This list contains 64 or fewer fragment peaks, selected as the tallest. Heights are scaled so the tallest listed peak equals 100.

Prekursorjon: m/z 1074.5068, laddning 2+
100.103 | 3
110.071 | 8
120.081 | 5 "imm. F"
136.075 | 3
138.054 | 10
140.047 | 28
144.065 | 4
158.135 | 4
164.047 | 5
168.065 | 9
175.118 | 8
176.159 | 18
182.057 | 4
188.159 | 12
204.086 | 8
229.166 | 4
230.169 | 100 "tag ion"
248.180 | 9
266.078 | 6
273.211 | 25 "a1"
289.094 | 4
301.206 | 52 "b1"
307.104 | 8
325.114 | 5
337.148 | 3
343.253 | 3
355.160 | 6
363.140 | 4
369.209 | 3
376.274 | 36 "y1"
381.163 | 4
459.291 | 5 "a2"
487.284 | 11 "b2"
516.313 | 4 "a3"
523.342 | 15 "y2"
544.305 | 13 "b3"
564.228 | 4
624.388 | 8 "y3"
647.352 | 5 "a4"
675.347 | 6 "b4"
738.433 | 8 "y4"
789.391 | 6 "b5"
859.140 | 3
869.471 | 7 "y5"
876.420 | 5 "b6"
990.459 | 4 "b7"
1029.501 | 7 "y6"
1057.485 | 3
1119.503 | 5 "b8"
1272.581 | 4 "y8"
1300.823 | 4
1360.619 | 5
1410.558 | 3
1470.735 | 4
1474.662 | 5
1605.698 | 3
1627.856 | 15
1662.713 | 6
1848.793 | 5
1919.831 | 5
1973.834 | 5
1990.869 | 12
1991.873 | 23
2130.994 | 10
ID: (+229.16)-AWGMNSNEC(+57.02)MNTFK(+229.16) (confidence 99%)
PTMs: a TMT 6/10/11-plex tag on the N-terminus, carbamidomethylation on C9 and a TMT 6/10/11-plex tag on K14
Share of listed intensity explained: 53%
Bond coverage: 13 of 13
From protein: WD repeat-containing protein 86 (NEMVEDRAFT_v1g158359, A7RGK1)
Position in protein: 193-206
Precursor neutral mass: 2146.999 Da
Residues the ladder does not order: none

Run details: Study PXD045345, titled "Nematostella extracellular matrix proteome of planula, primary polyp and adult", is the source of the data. Species of origin: Nematostella vectensis. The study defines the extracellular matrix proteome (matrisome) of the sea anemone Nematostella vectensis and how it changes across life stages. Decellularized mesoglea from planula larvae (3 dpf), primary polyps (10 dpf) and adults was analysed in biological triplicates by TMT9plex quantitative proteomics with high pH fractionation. The sample: material: decellularized mesoglea (extracellular matrix). Protein cleavage by trypsin. The spectra were recorded on Q Exactive.